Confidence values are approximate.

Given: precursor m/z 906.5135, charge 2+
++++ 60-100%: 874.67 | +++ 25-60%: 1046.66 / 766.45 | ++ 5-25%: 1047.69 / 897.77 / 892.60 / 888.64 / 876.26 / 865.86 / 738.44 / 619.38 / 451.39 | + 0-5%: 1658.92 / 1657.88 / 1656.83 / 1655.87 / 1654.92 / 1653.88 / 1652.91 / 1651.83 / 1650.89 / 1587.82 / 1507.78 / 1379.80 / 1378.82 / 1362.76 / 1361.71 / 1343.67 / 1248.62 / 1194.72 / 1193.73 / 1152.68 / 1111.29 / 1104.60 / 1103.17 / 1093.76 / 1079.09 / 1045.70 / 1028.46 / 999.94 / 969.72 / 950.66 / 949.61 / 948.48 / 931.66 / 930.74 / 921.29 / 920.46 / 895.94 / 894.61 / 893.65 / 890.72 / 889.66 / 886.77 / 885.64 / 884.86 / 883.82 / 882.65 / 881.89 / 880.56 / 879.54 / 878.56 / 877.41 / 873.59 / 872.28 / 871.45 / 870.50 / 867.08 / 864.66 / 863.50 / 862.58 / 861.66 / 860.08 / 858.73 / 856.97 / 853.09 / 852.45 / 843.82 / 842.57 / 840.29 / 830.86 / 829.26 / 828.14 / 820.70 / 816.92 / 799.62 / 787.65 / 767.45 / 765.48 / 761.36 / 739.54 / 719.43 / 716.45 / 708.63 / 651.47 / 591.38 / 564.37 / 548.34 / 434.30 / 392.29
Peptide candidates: {"(tmtpro)-EGGAFPGPSGSLK(tmtpro)": "99%"}
Calculated monoisotopic mass: 1811.0074 Da
Mass error: +2.8 ppm
Share of listed intensity explained: 59%
Backbone bonds with an ion: 9 of 12
From protein: Caspase-1 (Casp1, P43527)
Residues: 121-133
Species: Rattus norvegicus
Neutral mass: 1811.012 Da
Order not fixed by the main ion series: P8-S9, G10-S11
Annotation:
451.39 → y1
564.37 → y2
708.63 → y4
892.60 → y6
949.61 → y7
1046.66 → y8
1193.73 → y9
1378.82 → y12
548.34 → b3
619.38 → b4
766.45 → b5
920.46 → b7
1361.71 → b12
874.67 → y6-H2O
738.44 → a5
897.77 → parent-H2O^2
767.45 → b5+i
893.65 → y6+i
921.29 → b7+i
950.66 → y7+i
1047.69 → y8+i
1194.72 → y9+i
1362.76 → b12+i
1379.80 → y12+i

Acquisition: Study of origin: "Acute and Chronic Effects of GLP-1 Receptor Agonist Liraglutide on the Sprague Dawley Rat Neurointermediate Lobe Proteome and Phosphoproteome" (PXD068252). Taxonomy: Rattus norvegicus. Digestion was done with trypsin. MS/MS on Orbitrap Fusion Lumos, fragmentation by CID. Fragments were measured at unit resolution, so match them within 0.5 m/z.